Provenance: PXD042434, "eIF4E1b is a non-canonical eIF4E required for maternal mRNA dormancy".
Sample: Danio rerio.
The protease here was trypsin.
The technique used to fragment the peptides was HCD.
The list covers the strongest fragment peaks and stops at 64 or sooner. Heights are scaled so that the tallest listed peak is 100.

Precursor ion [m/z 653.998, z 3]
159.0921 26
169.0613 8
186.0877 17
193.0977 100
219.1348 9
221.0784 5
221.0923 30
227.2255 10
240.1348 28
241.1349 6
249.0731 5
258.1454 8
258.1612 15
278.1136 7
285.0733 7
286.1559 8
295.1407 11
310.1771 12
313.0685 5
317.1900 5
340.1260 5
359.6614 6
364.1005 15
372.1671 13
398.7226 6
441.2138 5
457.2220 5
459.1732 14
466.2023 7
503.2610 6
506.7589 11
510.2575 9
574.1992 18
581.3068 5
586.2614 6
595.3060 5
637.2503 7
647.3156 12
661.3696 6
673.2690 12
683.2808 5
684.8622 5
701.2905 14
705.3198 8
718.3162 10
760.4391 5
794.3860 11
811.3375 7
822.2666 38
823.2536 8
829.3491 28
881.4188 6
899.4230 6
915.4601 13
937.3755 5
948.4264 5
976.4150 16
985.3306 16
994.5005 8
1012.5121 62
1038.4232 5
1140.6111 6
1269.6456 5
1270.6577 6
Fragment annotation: 159.0921 is immonium W, 193.0977 is a2, 219.1348 is y2, 221.0923 is b2, 278.1136 is b3, 340.1260 is internal SDH, 372.1671 is internal GQW, 503.2610 is y4, 506.7589 is y9^2, 510.2575 is internal PPISD, 647.3156 is internal PPISDH, 684.8622 is y12^2, 705.3198 is y6, 915.4601 is y8, 994.5005 is y9-H2O, 1012.5121 is y9, 1140.6111 is y10, 1269.6456 is y11, 1270.6577 is y11 13C
Top candidate: GYGQWVEKPPISDHFSI
Chance of being right: 0.90
Modifications: none | Molecular formula: C92H130N22O26 | Monoisotopic mass: 1958.9527 Da | Share of listed intensity explained: 43% | Bond coverage: 10 of 16 | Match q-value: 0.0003 | Protein's organism: Danio rerio | Order taken from the database: G1-Y2, Q4-W5, P10-I11, S12-D13, H14-F15, S16-I17